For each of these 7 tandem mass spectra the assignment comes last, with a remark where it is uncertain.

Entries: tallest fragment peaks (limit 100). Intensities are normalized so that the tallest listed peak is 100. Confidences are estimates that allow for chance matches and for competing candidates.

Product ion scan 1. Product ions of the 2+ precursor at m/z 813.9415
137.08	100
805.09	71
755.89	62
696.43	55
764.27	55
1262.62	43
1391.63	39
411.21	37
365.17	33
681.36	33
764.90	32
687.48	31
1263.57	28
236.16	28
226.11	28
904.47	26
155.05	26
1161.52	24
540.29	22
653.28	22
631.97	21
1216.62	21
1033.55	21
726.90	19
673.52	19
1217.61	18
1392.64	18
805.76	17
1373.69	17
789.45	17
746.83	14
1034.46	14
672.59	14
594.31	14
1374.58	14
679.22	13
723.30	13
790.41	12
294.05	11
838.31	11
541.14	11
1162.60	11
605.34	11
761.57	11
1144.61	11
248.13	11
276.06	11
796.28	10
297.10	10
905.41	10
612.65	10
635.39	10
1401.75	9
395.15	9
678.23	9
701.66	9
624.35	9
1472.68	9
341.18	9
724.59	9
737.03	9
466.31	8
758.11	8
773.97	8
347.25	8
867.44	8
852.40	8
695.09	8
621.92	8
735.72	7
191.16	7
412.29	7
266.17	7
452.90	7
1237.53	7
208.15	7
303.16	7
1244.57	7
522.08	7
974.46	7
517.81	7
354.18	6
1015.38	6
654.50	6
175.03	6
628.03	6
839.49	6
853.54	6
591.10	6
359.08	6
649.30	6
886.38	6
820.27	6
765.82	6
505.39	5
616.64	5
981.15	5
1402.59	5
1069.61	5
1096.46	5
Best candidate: VK(+8)ETQEDK(+8)LEGGAAK(+8) 0.99
Fragment matches: y1-H2O 137.08, y1 155.05, y2 226.11, b2 236.16, y3 297.10, b3-H2O 347.25, y4 354.18, b3 365.17, y8 2+ 395.15, y5 411.21, y5 iso1 412.29, y9 2+ 452.90, b4 466.31, y6 540.29, b5 594.31, y12 2+ 631.97, y7 653.28, y13-H2O 2+ 687.48, y13 2+ 696.43, b6 723.30, b14 2+ 737.03, y14 2+ 764.27, y8 789.45, p-H2O 2+ 805.09, b7-H2O 820.27, b7 838.31, b7 iso1 839.49, y9-H2O 886.38, y9 904.47, y9 iso1 905.41, b8 974.46, y10 1033.55, y10 iso1 1034.46, b9-H2O 1069.61, y11 1161.52, y11 iso1 1162.60, b10 1216.62, b10 iso1 1217.61, y12-H2O 1244.57, y12 1262.62, y12 iso1 1263.57, y13-H2O or a13 1373.69, y13 1391.63, y13 iso1 1392.64, b13 1401.75, b13 iso1 1402.59, b14 1472.68

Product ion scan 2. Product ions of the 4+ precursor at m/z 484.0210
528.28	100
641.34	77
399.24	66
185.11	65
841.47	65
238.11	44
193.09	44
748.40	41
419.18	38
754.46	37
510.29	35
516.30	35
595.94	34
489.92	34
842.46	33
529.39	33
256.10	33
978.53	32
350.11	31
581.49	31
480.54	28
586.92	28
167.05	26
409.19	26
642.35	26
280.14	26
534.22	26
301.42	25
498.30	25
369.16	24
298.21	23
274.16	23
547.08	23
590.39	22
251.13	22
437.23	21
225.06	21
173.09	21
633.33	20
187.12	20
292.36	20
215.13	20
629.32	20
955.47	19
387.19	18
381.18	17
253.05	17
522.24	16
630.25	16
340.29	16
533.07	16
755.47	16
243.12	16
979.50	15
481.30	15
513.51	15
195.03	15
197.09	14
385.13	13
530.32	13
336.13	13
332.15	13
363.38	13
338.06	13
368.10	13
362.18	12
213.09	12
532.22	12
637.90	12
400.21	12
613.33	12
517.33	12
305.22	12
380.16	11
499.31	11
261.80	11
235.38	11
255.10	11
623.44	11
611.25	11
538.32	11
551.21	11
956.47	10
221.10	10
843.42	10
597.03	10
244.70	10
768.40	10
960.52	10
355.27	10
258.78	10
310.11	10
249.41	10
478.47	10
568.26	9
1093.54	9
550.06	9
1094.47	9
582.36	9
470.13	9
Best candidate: K(+8)HLEINPDHSIIETLR(+10) 0.99
Fragment matches: y1 185.11, b4 2+ 258.78, b2 274.16, y2-H2O 280.14, y2 298.21, y3-H2O 381.18, b3 387.19, y3 399.24, y3 iso1 400.21, b8 2+ 478.47, y8 2+ 489.92, b4-H2O 498.30, b4-H2O iso1 499.31, b4 516.30, b4 iso1 517.33, y4 528.28, y4 iso1 529.39, b10-H2O 2+ 581.49, b10 2+ 590.39, y10 2+ 595.94, b5 629.32, y5 641.34, y5 iso1 642.35, y6 754.46, y6 iso1 755.47, y7 841.47, y7 iso1 842.46, b8 955.47, b8 iso1 956.47, y8 978.53, y8 iso1 979.50, y9 1093.54

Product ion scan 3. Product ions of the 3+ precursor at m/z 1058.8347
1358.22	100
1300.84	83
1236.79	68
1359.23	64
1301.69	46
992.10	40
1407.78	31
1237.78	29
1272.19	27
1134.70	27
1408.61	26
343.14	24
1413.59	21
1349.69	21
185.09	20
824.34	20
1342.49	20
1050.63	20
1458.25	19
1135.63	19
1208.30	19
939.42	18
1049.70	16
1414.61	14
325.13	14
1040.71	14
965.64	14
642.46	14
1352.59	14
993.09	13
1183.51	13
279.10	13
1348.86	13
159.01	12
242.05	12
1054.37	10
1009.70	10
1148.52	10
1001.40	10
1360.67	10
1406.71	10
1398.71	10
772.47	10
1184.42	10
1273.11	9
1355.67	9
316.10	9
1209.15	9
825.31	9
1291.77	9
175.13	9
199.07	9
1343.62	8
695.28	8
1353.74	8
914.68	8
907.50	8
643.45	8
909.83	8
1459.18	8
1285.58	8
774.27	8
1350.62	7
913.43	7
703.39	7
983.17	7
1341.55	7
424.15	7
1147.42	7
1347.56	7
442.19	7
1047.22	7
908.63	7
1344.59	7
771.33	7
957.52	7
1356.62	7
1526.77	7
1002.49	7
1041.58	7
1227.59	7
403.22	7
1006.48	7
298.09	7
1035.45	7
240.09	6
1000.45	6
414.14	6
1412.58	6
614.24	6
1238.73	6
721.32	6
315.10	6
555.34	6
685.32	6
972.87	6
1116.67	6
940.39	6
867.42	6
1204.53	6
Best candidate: GTTTVDGAGFGIDR(+10)PAELSK(+8)EDDEYEAFR(+10) 0.99
Fragment matches: b2 159.01, y1 185.09, b3-H2O 242.05, y2-NH3 315.10, b4-H2O 343.14, y3 403.22, b5-H2O 442.19, b7-H2O 614.24, b8-H2O 685.32, y5 695.28, b8 703.39, y6 824.34, y6 iso1 825.31, b10 907.50, y7 939.42, y7 iso1 940.39, y16 2+ 992.10, y17 2+ 1049.70, y8 1054.37, y19 2+ 1134.70, y9 1183.51, y9 iso1 1184.42, y20 2+ 1208.30, y21-H2O 2+ 1227.59, y21 2+ 1236.79, y22 2+ 1272.19, y23-H2O 2+ 1291.77, y23 2+ 1300.84, y24 2+ 1358.22, y25-H2O 2+ 1398.71, y11 1406.71, y25 2+ 1407.78, y26 2+ 1458.25, b16 1526.77

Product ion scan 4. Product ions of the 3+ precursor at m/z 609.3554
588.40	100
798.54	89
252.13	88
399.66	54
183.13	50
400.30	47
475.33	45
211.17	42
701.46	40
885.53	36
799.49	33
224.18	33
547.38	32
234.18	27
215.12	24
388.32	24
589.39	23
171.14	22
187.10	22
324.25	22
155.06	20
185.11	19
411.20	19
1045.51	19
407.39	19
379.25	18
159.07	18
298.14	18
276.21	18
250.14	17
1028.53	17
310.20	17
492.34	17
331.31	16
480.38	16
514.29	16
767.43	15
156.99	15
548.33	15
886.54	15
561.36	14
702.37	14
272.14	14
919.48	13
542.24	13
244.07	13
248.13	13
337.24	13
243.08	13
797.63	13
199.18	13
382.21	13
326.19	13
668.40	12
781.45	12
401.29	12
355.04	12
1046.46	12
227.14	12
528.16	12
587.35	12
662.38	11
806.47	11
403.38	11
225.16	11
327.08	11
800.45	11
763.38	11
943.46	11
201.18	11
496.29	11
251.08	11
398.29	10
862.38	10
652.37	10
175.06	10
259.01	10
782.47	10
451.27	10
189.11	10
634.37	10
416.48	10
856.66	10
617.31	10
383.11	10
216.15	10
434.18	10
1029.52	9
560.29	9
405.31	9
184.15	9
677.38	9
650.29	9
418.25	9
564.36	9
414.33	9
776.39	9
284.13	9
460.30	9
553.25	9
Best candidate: IK(+8)ELTSTC(cam)SPIISK(+8)PK(+8) 0.99
Fragment matches: y1 155.06, y2-H2O 234.18, b2 250.14, y2 252.13, b3 379.25, y3 388.32, y7 2+ 399.66, y4 475.33, b4 492.34, y5 588.40, y5 iso1 589.39, y11 2+ 617.31, b6-H2O 662.38, y6 701.46, y6 iso1 702.37, b7-H2O 763.38, b7 781.45, y7 798.54, y7 iso1 799.49, y8 885.53, y8 iso1 886.54, b9 1028.53, b9 iso1 1029.52, y9 1045.51, y9 iso1 1046.46

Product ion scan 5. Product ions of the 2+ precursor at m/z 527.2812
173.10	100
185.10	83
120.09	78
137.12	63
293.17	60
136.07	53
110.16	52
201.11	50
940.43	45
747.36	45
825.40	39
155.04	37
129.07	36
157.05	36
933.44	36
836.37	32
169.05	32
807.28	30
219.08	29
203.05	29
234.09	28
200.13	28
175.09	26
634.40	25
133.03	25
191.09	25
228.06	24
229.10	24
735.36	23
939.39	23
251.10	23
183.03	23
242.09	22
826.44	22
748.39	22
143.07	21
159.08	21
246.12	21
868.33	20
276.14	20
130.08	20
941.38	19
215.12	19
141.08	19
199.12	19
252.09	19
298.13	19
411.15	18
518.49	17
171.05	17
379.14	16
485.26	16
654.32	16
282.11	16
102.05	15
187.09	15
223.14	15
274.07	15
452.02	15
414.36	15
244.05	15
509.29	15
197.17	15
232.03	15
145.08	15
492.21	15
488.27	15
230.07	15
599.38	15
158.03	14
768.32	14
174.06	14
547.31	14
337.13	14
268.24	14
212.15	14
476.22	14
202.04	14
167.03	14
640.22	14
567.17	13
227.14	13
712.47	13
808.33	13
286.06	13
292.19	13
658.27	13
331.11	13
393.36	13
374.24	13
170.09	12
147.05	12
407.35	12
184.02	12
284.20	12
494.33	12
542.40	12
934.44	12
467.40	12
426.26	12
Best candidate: not identified

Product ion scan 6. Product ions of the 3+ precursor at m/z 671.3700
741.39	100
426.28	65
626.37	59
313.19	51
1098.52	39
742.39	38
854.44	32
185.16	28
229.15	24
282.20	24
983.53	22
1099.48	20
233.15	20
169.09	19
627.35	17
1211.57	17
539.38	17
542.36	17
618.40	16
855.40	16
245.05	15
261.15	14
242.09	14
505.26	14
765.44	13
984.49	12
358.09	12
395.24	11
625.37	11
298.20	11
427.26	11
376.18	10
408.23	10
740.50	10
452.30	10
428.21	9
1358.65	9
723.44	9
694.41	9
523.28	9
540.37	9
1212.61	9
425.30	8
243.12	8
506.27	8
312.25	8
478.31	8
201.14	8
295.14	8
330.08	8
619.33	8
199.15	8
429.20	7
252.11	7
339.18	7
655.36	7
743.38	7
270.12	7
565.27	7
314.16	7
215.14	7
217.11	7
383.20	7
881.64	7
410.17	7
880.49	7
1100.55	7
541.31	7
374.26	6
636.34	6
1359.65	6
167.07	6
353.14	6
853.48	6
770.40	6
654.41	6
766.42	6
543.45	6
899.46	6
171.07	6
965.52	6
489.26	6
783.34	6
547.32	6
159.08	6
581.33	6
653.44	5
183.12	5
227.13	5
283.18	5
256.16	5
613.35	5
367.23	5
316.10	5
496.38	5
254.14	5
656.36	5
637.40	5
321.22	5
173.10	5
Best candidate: ASTPAILFLDEIDSILGAR(+10) 0.99
Fragment matches: b2 159.08, y1-H2O 167.07, y1 185.16, b3-H2O 242.09, y2 256.16, y5 2+ 270.12, y3-H2O 295.14, y3 313.19, b4-H2O 339.18, y4-H2O 408.23, b5-H2O 410.17, y4 426.28, y4 iso1 427.26, b6-H2O 523.28, y5 539.38, y6 626.37, y6 iso1 627.35, b7 654.41, y7-H2O 723.44, y7 741.39, y7 iso1 742.39, y8 854.44, y8 iso1 855.40, y9-H2O 965.52, y9 983.53, y9 iso1 984.49, y10 1098.52, y10 iso1 1099.48, y11 1211.57, y11 iso1 1212.61, y12 1358.65, y12 iso1 1359.65

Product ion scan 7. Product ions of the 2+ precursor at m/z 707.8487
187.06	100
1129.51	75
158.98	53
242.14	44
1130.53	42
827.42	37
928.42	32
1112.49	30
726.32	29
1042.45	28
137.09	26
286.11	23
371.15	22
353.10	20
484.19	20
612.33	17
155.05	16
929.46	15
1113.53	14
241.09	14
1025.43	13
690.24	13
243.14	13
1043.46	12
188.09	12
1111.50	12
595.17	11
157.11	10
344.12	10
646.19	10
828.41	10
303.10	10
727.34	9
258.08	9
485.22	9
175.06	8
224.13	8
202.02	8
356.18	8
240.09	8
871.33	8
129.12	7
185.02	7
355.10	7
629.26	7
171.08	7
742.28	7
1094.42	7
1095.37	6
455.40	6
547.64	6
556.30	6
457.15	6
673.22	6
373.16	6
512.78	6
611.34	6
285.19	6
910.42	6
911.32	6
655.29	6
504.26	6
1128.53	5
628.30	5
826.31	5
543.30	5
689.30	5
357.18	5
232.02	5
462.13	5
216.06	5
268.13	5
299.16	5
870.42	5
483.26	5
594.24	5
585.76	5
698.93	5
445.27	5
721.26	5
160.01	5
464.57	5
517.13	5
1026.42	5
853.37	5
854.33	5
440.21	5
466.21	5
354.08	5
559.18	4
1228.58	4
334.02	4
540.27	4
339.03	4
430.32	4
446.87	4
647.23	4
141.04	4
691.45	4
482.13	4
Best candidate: DAVSNTTNQLESK(+8) 0.99
Fragment matches: y1-H2O 137.09, y1 155.05, a2 158.98, b2 187.06, y2-H2O 224.13, y2 242.14, a3 258.08, b3-H2O 268.13, b3 286.11, y3-H2O 353.10, b4-H2O 355.10, y3 371.15, b4 373.16, y4-H2O 466.21, y4 484.19, y4 iso1 485.22, y5-H2O 594.24, y5 612.33, b7 689.30, y6 726.32, y6 iso1 727.34, y7 827.42, y7 iso1 828.41, y8-H2O 910.42, y8 928.42, y8 iso1 929.46, y9-NH3 1025.43, y9 1042.45, y9 iso1 1043.46, y10-H2O 1111.50, y10-NH3 1112.49, y10-NH3 iso1 1113.53, y10 1129.51, y10 iso1 1130.53, y11 1228.58

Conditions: The sample under study is from Homo sapiens. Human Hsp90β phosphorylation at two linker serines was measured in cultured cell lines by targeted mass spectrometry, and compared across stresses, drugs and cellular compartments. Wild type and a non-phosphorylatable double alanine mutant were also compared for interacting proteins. Data were collected on Orbitrap Fusion. MS2 resolution: low (0.5 m/z tolerance).